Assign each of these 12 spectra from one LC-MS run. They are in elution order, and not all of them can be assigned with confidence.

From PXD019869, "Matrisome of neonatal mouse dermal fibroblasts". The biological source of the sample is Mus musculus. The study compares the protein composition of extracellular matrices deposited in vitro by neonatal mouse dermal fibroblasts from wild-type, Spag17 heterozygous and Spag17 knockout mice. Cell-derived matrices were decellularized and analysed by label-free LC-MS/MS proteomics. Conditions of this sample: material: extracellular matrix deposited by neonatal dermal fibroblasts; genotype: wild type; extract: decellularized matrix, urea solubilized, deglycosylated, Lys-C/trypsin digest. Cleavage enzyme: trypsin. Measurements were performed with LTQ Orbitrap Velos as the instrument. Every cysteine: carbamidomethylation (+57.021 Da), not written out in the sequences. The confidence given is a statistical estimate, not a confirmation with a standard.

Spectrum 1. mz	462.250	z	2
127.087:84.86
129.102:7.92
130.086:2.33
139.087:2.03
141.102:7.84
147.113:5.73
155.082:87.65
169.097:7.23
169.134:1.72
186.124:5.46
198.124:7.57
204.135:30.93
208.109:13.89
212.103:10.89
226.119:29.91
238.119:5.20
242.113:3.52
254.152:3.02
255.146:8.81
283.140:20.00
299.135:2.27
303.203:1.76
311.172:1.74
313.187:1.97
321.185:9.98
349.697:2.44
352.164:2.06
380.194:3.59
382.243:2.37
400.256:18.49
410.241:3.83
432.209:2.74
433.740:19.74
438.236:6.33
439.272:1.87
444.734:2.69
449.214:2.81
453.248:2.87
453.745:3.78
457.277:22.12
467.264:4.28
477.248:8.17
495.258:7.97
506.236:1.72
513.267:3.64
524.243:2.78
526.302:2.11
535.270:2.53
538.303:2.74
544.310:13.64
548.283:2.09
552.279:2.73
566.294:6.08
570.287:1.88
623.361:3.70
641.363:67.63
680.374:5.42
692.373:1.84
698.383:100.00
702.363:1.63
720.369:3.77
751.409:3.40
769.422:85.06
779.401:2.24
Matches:
1. GPAGPSGPVGK 0.99
Mods: none; Chemical formula: C40H66N12O13; Cleavages seen: 10 of 10; Neutral mass: 922.485 Da; Residues whose order the peaks leave open: none
Ion assignments:
m/z 698.38: y8
m/z 155.08: b2
m/z 769.42: y9
m/z 127.09: a2
m/z 641.36: y7
m/z 204.14: y2
m/z 226.12: b3
m/z 457.28: y5
m/z 283.14: b4
m/z 433.74: y10^2
m/z 400.26: y4
m/z 208.11: b3-H2O
m/z 544.31: y6
m/z 321.19: y7^2
m/z 255.15: a4
m/z 495.26: int(PSGPVG)
m/z 129.10: y1-H2O
m/z 141.10: int(PA-CO)
m/z 198.12: a3
m/z 169.10: int(PA)
m/z 438.24: int(PSGPV)
m/z 147.11: y1
m/z 186.12: y2-H2O
m/z 680.37: y8-H2O
m/z 720.37: b9
m/z 380.19: b5
m/z 242.11: int(GPS)
m/z 751.41: y9-H2O
m/z 254.15: int(GPV)
m/z 453.25: precursor-H2O^2
m/z 449.21: b6-H2O
m/z 524.24: b7
m/z 349.70: y8^2
m/z 382.24: y4-H2O
m/z 130.09: y1-NH3
m/z 299.14: int(GPSG)
m/z 526.30: y6-H2O
m/z 692.37: a9
m/z 303.20: y3
m/z 311.17: int(GPVG)
m/z 506.24: b7-H2O
m/z 702.36: b9-H2O

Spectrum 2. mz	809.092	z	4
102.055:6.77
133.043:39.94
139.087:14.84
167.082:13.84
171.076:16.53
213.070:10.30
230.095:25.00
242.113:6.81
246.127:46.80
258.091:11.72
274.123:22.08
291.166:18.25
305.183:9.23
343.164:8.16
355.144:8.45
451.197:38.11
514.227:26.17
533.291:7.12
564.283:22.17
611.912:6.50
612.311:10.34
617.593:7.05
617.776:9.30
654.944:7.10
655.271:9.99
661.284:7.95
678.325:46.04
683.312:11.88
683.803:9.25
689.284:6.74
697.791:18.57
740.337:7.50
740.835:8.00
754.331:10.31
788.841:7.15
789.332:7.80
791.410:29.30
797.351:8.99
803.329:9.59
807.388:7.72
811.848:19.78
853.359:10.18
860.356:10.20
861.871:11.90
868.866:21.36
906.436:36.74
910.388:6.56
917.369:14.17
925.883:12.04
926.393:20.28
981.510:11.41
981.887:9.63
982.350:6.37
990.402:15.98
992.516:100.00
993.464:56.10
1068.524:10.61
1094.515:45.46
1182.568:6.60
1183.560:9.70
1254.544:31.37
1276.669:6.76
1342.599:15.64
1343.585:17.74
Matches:
1. CPPGFTQHHTACIDNNECTSDINLCGSK 0.99
Mods: only the fixed ones; Chemical formula: C130H201N41O48S4; Cleavages seen: 17 of 27; Neutral mass: 3232.339 Da; Residues whose order the peaks leave open: C1-P2, G4-A11, G26-K28
Ion assignments:
m/z 993.46: y9
m/z 678.33: y6
m/z 1094.52: y10
m/z 133.04: a1
m/z 451.20: y4
m/z 906.44: y8
m/z 1254.54: y11
m/z 791.41: y7
m/z 230.10: a2
m/z 564.28: y5
m/z 868.87: b15^2
m/z 811.85: b14^2
m/z 697.79: b12^2
m/z 291.17: y3
m/z 990.40: b17^2
m/z 917.37: b16-NH3^2
m/z 925.88: b16^2
m/z 258.09: b2
m/z 754.33: b13^2
m/z 860.36: b15-NH3^2
m/z 981.89: b17-NH3^2
m/z 803.33: b14-NH3^2
m/z 617.78: b11^2
m/z 355.14: b3
m/z 343.16: int(IDN)
m/z 617.59: b16^3
m/z 102.06: imm E
m/z 689.28: b12-NH3^2
Likely co-fragmented peptide: CICNSGYEVDITGK (2+, m/z 808.35): b2 274.12, y3 305.18, y5 533.29, y10 1068.52, y11 1182.57, y12 1342.60

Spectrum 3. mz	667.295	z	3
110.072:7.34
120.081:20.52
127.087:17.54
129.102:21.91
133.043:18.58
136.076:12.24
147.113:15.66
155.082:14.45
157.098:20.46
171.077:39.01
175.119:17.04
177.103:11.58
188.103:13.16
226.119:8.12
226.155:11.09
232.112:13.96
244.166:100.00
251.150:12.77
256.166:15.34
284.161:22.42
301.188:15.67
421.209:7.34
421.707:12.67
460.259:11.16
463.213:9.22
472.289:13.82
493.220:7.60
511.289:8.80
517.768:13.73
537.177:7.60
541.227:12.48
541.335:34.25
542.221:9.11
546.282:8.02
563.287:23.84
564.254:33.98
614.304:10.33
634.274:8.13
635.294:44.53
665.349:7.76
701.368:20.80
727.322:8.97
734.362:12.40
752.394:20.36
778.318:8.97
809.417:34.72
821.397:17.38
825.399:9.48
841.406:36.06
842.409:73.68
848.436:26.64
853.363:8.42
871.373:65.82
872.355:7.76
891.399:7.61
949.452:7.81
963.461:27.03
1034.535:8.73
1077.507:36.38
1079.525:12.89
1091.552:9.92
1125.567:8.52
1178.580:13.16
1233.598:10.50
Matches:
1. CGVM[Oxidation]AVSGLCQSVAASCAR 0.99
Mods: oxidation on M4; Chemical formula: C77H134N26O28S4; Cleavages seen: 10 of 18; Neutral mass: 1998.863 Da; Residues whose order the peaks leave open: C1-V6, S7-G8, S16-A18
Ion assignments:
m/z 635.29: y6
m/z 564.25: y5
m/z 133.04: a1
m/z 821.40: y8
m/z 175.12: y1
m/z 734.36: y7
m/z 778.32: b8
m/z 634.27: b6
m/z 949.45: y9
m/z 891.40: b9
m/z 493.22: y4
Likely co-fragmented peptide: VGVNDFCPTVPK (2+, m/z 666.83): y1 147.11, b2 157.10, y2 244.17, b3 256.17, y5 541.34, y6 701.37, y7 848.44, y8 963.46, y9 1077.51, y11 1233.60

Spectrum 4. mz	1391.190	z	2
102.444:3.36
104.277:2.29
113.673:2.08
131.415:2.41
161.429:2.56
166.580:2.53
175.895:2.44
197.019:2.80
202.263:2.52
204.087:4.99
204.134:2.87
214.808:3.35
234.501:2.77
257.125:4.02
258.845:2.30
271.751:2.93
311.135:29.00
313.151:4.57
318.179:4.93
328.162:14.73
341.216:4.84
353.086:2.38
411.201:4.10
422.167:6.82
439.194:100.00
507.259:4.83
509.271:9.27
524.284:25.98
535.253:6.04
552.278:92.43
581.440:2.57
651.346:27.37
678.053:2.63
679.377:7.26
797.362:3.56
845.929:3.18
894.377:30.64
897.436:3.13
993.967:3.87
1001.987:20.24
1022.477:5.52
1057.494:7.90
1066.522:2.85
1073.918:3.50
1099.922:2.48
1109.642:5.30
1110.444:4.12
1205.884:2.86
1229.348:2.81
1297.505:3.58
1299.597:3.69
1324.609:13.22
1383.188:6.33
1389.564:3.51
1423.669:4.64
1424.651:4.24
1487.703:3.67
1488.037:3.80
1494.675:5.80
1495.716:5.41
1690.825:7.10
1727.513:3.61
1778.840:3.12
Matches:
1. [Gln->pyro-Glu]-QAQQIVQPQSPVAVSQSKPGCFDNGK 0.99
Mods: cyclisation to pyroglutamate on the N-terminus; Chemical formula: C119H189N35O40S; Cleavages seen: 12 of 25; Neutral mass: 2780.365 Da; Residues whose order the peaks leave open: Q1-Q3, P8-S10, P11-A13, S15-S17, P19-D23, G25-K26
Ion assignments:
m/z 439.19: b4
m/z 552.28: b5
m/z 894.38: y8
m/z 311.14: b3
m/z 651.35: b6
m/z 524.28: a5
m/z 1001.99: y19^2
m/z 328.16: int(AQQ)
m/z 1324.61: y12
m/z 509.27: int(PQSPV)
m/z 1057.49: y20-NH3^2
m/z 1690.83: y16
m/z 422.17: b4-NH3
m/z 535.25: b5-NH3
m/z 1022.48: y9
m/z 318.18: y3
m/z 341.22: int(QIV)
m/z 1423.67: y13
m/z 313.15: int(PQS)
m/z 411.20: a4
m/z 257.13: int(QQ)
m/z 204.13: y2

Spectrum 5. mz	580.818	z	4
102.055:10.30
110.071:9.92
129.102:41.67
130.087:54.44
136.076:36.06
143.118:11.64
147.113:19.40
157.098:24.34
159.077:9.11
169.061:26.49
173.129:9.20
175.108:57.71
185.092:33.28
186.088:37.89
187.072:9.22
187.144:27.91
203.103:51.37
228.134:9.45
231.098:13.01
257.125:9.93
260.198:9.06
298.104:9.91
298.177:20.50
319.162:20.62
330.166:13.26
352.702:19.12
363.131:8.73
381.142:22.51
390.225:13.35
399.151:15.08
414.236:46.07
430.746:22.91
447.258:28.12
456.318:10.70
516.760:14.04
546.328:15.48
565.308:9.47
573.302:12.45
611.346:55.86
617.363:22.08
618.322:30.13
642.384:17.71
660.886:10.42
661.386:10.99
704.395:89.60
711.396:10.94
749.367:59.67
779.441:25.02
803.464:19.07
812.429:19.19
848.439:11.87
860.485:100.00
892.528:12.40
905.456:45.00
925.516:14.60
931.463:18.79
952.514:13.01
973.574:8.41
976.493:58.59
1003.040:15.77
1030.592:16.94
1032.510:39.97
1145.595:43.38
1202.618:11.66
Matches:
1. TTLTGLRPGTEYGIGVSAVKGDK 0.99
Mods: none; Chemical formula: C101H170N28O34; Cleavages seen: 13 of 22; Neutral mass: 2319.243 Da; Residues whose order the peaks leave open: G5-Y12, G21-D22
Ion assignments:
m/z 860.49: y9
m/z 704.40: y7
m/z 175.11: a2
m/z 130.09: y1-NH3
m/z 203.10: b2
m/z 129.10: y1-H2O
m/z 136.08: imm Y
m/z 185.09: b2-H2O
m/z 447.26: y4
m/z 157.10: int(GV)
m/z 430.75: y9^2
m/z 617.36: y6
m/z 319.16: y3
m/z 298.18: b3-H2O
m/z 147.11: y1
m/z 352.70: y7^2
m/z 803.46: y8
m/z 1030.59: y11
m/z 1003.04: y20^2
m/z 546.33: y5
m/z 231.10: int(TE)
m/z 952.51: y19^2
m/z 102.06: imm E
m/z 228.13: int(GIG)
m/z 159.08: int(TG)
m/z 973.57: y10

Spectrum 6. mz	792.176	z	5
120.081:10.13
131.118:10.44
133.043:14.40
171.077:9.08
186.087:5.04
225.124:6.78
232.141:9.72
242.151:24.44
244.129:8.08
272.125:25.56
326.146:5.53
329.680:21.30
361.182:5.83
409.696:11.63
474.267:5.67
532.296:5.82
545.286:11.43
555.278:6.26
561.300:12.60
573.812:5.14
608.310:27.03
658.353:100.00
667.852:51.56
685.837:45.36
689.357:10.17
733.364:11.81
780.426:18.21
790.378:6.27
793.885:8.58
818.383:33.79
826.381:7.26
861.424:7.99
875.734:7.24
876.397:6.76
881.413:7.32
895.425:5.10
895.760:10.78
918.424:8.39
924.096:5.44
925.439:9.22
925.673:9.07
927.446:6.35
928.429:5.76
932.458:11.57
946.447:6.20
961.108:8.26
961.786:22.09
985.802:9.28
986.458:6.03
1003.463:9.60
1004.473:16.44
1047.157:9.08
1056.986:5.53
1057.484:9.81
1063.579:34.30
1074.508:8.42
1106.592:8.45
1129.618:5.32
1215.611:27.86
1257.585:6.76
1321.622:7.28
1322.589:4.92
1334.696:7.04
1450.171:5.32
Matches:
1. LQQEATEHVTESEERFRGLEEGQAQAGQCPSLEGR 0.90
Mods: only the fixed ones; Chemical formula: C162H258N52O62S; Cleavages seen: 11 of 34; Neutral mass: 3955.844 Da; Residues whose order the peaks leave open: L1-Q2, Q3-Q23, A24-Q25, G34-R35
Ion assignments:
m/z 658.35: y6
m/z 818.38: y7
m/z 242.15: b2
m/z 961.79: b25^3
m/z 329.68: y6^2
m/z 1004.47: b27^3
m/z 133.04: imm C(cam)
m/z 561.30: y5
m/z 409.70: y7^2
m/z 895.76: b23^3 M+1
m/z 120.08: imm F
m/z 1057.48: y10-NH3
m/z 232.14: y2
m/z 1003.46: y9
m/z 1047.16: b28^3
m/z 1074.51: y10
m/z 225.12: b2-NH3
m/z 946.45: y8
m/z 361.18: y3
m/z 928.43: y8-H2O
m/z 474.27: y4
m/z 895.43: b23^3

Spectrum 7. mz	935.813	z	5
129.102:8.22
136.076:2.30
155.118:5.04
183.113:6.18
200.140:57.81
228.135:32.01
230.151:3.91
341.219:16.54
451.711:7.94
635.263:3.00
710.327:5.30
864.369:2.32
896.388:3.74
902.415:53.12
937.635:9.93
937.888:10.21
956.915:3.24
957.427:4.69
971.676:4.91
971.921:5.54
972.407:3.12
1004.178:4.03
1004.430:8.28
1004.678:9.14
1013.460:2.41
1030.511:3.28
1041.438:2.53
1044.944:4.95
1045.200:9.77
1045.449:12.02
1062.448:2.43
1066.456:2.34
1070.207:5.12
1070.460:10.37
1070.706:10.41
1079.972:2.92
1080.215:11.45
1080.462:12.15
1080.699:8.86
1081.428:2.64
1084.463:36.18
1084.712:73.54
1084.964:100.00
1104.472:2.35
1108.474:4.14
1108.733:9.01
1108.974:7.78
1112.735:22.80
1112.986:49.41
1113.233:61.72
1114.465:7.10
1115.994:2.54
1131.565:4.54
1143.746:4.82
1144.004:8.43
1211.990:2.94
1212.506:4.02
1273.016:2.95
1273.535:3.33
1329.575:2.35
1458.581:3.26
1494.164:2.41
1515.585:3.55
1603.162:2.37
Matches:
1. NLIGTYMCICGPGYQRRPDGEGCIDENECQTKPGICENGR 0.60
2. something unlisted 0.40
Neutral mass: 4674.029 Da
Ion assignments:
m/z 200.14: a2
m/z 902.42: y8
m/z 228.14: b2
m/z 341.22: b3
m/z 451.71: y8^2
m/z 710.33: y12^2
m/z 1131.57: y10
m/z 896.39: y15^2
m/z 1030.51: y9
m/z 635.26: y5
m/z 136.08: imm Y

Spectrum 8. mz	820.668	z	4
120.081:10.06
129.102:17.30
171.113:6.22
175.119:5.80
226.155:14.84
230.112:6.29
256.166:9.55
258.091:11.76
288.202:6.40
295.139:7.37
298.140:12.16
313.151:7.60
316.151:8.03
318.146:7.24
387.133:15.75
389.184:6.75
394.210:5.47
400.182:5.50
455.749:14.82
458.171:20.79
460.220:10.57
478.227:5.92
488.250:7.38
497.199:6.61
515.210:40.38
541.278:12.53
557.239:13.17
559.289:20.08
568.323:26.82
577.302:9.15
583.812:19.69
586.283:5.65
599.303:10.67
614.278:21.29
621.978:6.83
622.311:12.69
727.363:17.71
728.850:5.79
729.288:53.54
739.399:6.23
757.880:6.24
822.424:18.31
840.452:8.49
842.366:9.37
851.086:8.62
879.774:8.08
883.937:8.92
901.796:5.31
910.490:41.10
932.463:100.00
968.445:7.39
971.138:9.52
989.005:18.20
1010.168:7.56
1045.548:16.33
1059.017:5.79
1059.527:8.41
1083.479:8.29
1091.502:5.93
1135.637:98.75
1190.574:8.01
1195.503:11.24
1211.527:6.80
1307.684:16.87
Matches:
1. AASFTVPTNSDVLLPCEAVGDPKPTIHWTR 0.90
Mods: only the fixed ones; Chemical formula: C146H227N39O45S; Cleavages seen: 14 of 29; Neutral mass: 3278.643 Da; Residues whose order the peaks leave open: A1-S3, F4-T5, P7-D11, C16-E17, A18-V19, G20-D21, P22-K23, P24-I26, H27-T29
Ion assignments:
m/z 932.46: y16^2
m/z 1135.64: y9
m/z 910.49: y7
m/z 515.21: int(PTNSD)
m/z 568.32: y9^2
m/z 614.28: int(PTNSDV)
m/z 458.17: int(PCEA)
m/z 559.29: b6-H2O
m/z 989.01: y17^2
m/z 1307.68: y11
m/z 1045.55: y18^2
m/z 387.13: int(PCE)
m/z 226.16: int(PK)
m/z 455.75: y7^2
m/z 557.24: int(PCEAV)
m/z 622.31: y16^3 M+1
m/z 258.09: int(PC)
m/z 599.30: y4
m/z 460.22: b5-H2O
m/z 120.08: imm F
m/z 577.30: b6
m/z 883.94: y15^2
m/z 1190.57: b12
m/z 313.15: int(PTN)
m/z 295.14: int(PTN-H2O)
m/z 621.98: y16^3
m/z 230.11: b3
m/z 739.40: y13^2
m/z 171.11: int(AV)
m/z 1091.50: b11
m/z 478.23: b5
m/z 175.12: y1
m/z 400.18: int(PTNS)
m/z 901.80: y24^3

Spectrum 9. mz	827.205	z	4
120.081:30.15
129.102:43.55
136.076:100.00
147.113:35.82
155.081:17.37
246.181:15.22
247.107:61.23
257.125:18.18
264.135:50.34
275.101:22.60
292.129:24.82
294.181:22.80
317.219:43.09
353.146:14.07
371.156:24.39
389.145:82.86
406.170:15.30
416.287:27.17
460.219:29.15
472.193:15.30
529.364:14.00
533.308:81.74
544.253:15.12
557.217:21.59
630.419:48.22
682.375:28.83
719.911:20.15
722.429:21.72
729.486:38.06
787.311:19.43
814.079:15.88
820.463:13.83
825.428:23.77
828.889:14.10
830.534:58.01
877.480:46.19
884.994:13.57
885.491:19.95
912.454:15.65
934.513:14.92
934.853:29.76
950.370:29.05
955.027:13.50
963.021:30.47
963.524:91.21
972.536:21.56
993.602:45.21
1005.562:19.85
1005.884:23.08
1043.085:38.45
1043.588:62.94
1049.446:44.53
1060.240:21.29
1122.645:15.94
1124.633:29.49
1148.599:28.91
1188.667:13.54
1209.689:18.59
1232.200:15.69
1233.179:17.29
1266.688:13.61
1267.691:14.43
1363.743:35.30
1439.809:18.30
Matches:
1. QYNVGPLASKYPLRNLQPGSEYTVTLVAVK 0.99
Mods: none; Chemical formula: C151H241N39O44; Cleavages seen: 21 of 29; Neutral mass: 3304.791 Da; Residues whose order the peaks leave open: Q1-Y2, G5-L7, P12-Q17
Ion assignments:
m/z 136.08: imm Y
m/z 963.52: b17-NH3^2
m/z 389.15: b3-NH3
m/z 1043.59: y19^2 M+1
m/z 830.53: y8
m/z 264.14: a2
m/z 630.42: y6
m/z 993.60: y9
m/z 129.10: y1-H2O
m/z 317.22: y3
m/z 1043.09: y19^2
m/z 729.49: y7
m/z 147.11: y1
m/z 1363.74: y13
m/z 963.02: b17-H2O^2
m/z 934.85: y26^3 M+1
m/z 1124.63: y20^2
m/z 1148.60: b21-NH3^2
m/z 682.38: y13^2
m/z 416.29: y4
m/z 292.13: b2
m/z 371.16: int(PGSE)
m/z 825.43: b8-H2O
m/z 275.10: b2-NH3
m/z 722.43: int(PLRNLQ)
m/z 1005.56: y28^3
m/z 1209.69: y11
m/z 155.08: int(GP)
m/z 1122.65: y10
m/z 1232.20: y22^2
m/z 912.45: b9-H2O
m/z 406.17: b3
m/z 246.18: y2
m/z 544.25: b5-H2O
m/z 934.51: y26^3
m/z 1267.69: y23^2
m/z 529.36: y5
m/z 1266.69: y12
m/z 1188.67: y21^2

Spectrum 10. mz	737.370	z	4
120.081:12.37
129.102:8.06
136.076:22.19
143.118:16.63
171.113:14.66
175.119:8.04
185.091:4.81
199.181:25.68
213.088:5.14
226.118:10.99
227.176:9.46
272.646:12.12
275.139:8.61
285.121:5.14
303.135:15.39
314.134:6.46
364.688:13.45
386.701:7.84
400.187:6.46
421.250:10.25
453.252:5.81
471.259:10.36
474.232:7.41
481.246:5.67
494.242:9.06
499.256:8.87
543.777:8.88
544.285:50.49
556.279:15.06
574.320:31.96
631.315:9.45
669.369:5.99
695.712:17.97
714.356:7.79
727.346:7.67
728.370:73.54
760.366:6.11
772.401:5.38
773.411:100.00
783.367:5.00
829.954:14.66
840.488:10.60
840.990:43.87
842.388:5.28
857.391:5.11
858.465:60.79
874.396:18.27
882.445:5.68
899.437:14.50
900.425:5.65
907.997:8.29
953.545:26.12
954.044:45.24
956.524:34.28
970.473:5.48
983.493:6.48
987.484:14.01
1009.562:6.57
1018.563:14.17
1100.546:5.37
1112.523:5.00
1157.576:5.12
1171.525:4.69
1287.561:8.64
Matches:
1. LIPDTPYSVNIVALYSDGEGNPSPSQGR 0.90
Mods: none; Chemical formula: C129H200N34O45; Cleavages seen: 7 of 27; Neutral mass: 2945.451 Da; Residues whose order the peaks leave open: P3-Y15, S16-E19, G20-N21, P24-G27
Ion assignments:
m/z 728.37: y7
m/z 544.29: y5
m/z 199.18: a2
m/z 136.08: imm Y
m/z 899.44: y9
m/z 364.69: y7^2
m/z 272.65: y5^2
m/z 421.25: b4-H2O
m/z 227.18: b2
m/z 631.32: y6
m/z 1287.56: y13
m/z 175.12: y1
m/z 314.13: int(PDT)
m/z 400.19: int(SPSQ)

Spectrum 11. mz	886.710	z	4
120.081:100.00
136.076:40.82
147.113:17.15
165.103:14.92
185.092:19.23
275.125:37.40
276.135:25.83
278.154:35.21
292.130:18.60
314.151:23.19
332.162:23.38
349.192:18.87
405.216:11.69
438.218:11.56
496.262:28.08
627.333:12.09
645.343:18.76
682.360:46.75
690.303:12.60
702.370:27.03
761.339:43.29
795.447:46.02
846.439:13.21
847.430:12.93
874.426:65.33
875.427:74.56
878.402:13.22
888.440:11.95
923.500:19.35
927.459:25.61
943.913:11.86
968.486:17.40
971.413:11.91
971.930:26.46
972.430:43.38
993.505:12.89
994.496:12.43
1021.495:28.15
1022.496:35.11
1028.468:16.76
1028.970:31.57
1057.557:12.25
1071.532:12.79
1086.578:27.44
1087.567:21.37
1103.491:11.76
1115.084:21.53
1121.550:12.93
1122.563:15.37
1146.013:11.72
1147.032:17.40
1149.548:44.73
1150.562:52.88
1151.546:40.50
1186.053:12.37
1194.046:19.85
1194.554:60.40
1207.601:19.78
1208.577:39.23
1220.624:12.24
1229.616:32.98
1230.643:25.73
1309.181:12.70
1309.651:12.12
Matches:
1. HHALSVGPQTTTLNVRDLTADTEYQISVFAMK 0.90
Mods: none; Chemical formula: C155H247N43O50S; Cleavages seen: 14 of 31; Neutral mass: 3542.811 Da; Residues whose order the peaks leave open: A3-V6, P8-Q9, L13-V15, R16-E23, S27-V28
Ion assignments:
m/z 120.08: imm F
m/z 874.43: b24^3
m/z 682.36: y6
m/z 795.45: y7
m/z 136.08: imm Y
m/z 275.13: b2
m/z 278.15: y2
m/z 1229.62: b23^2
m/z 496.26: y4
m/z 1086.58: y9
m/z 702.37: b7
m/z 1230.64: b12
m/z 332.16: y3-NH3
m/z 923.50: y8
m/z 349.19: y3
m/z 645.34: b6
m/z 147.11: y1
m/z 1309.18: y23^2
m/z 994.50: y17^2
m/z 1220.62: b23-H2O^2
m/z 627.33: b6-H2O
m/z 405.22: int(YQI)

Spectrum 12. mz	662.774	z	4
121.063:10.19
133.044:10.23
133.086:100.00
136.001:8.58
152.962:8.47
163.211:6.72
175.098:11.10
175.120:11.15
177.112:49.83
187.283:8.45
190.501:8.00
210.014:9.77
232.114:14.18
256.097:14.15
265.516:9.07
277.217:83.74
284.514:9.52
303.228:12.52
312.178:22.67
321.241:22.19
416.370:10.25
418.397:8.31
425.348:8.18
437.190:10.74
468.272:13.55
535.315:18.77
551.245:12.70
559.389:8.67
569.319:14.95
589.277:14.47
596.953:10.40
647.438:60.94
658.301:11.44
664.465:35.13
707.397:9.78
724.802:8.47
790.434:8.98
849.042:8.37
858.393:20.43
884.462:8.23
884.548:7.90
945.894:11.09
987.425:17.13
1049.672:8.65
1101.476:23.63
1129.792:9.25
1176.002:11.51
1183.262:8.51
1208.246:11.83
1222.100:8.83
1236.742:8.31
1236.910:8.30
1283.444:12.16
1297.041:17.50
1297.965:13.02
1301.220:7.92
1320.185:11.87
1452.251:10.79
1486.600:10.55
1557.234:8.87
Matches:
1. GYHANEEGSECVDVNECETGVHR 0.90
Mods: only the fixed ones; Chemical formula: C105H158N34O43S2; Cleavages seen: 8 of 22; Neutral mass: 2647.067 Da; Residues whose order the peaks leave open: G1-V12, D13-V14, C17-E18, G20-V21
Ion assignments:
m/z 1101.48: y9
m/z 312.18: y2
m/z 858.39: y7
m/z 987.43: y8
m/z 569.32: y5
m/z 468.27: y4
m/z 551.25: y9^2
m/z 658.30: y11^2
m/z 175.12: y1
m/z 133.04: imm C(cam)